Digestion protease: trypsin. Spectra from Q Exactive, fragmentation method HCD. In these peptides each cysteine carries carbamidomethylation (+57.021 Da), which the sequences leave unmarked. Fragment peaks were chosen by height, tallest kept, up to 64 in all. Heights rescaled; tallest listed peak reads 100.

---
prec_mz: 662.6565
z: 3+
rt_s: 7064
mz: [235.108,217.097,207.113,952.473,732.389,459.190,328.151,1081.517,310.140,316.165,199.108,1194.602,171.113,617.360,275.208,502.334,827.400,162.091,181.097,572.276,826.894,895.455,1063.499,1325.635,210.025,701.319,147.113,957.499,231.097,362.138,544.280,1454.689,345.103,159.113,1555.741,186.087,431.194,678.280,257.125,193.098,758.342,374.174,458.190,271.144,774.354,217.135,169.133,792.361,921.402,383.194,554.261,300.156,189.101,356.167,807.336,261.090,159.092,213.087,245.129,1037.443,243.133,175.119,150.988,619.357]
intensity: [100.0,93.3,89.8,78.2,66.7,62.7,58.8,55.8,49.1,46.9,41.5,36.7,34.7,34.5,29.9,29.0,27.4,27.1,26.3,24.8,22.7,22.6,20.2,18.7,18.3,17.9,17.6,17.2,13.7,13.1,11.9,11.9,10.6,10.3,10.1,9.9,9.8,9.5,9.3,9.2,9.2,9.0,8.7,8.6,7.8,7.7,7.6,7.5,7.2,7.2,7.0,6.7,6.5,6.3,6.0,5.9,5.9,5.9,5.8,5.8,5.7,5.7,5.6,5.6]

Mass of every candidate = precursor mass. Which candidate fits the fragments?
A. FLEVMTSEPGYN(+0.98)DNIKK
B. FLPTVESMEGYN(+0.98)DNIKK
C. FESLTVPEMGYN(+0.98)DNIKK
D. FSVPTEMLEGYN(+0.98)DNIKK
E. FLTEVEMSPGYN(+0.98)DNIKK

Option D: FSVPTEMLEGYN(+0.98)DNIKK. Series b and y, matched ions: 7 for A, 8 for B, 7 for C, 15 for D and 7 for E.

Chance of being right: 0.99
Ions assigned:
| m/z | ion |
|---|---|
| 147.113 | y1 |
| 171.113 | int(PT-28) |
| 181.097 | int(PT-18) |
| 199.108 | int(PT) |
| 207.113 | a2 |
| 213.087 | int(TE-18) |
| 217.097 | b2-18 |
| 217.135 | int(ML-28) |
| 231.097 | int(TE) |
| 235.108 | b2 |
| 243.133 | int(LE) |
| 245.129 | int(ML) |
| 261.090 | int(EM) |
| 275.208 | y2 |
| 300.156 | int(LEG) |
| 310.140 | int(PTE-18) |
| 316.165 | b3-18 |
| 328.151 | int(PTE) |
| 345.103 | int(N(+0.98)DN) |
| 356.167 | int(EML-18) |
| 362.138 | int(TEM) |
| 374.174 | int(EML) |
| 431.194 | int(MLEG) |
| 458.190 | int(N(+0.98)DNI) |
| 459.190 | int(PTEM) |
| 502.334 | y4 |
| 572.276 | int(PTEML) |
| 617.360 | y5 |
| 701.319 | int(PTEMLE) |
| 732.389 | y6 |
| 774.354 | b7-18 |
| 792.361 | b7 |
| 826.894 | y14^2 |
| 827.400 | y14^2 isotope |
| 895.455 | y7 |
| 952.473 | y8 |
| 1063.499 | y9-18 |
| 1081.517 | y9 |
| 1194.602 | y10 |
| 1325.635 | y11 |
| 1454.689 | y12 |
| 1555.741 | y13 |